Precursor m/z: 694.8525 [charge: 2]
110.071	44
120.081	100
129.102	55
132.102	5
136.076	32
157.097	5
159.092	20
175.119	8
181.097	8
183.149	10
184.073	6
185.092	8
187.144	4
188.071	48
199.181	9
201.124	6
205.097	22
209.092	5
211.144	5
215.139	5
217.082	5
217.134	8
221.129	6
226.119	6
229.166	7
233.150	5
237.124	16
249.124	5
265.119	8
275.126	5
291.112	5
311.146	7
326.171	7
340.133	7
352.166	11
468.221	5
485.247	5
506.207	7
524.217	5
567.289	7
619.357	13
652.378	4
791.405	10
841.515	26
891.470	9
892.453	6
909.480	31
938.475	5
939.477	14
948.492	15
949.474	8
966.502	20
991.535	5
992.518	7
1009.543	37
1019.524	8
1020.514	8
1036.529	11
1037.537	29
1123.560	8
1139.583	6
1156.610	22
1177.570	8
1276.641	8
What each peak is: 205.10 y1+ | 352.17 y2+ | 485.25 b4+ | 909.48 b8+ | 966.50 b9+ | 1037.54 b10+ | 468.22 b4-NH3+ | 567.29 b5-NH3+ | 891.47 b8-H2O+ | 892.45 b8-NH3+ | 948.49 b9-H2O+ | 949.47 b9-NH3+ | 1019.52 b10-H2O+ | 1020.51 b10-NH3+ | 1009.54 a10+ | 326.17 int PLD | 120.08 immonium F | 159.09 immonium W
Peptide call: QEARVPLDGAFW - 90%
Elemental formula: C64H93N17O18
Theoretical neutral mass: 1387.6884 Da
Mass error: +1.4 ppm
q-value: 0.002
Observed mass: 1387.690 Da
Stretches of unproven order: Q1-R4, V5-D8

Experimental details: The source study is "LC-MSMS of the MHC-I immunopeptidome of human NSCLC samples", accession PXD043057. The sample derives from Homo sapiens. Experimental condition: material: lung tumor tissue; clinical group: non-small cell lung carcinoma; extract: MHC class I immunoprecipitation (W6/32), eluted peptides. The peptides under study were measured in the absence of a protease digestion step. Mass spectrometer: orbitrap.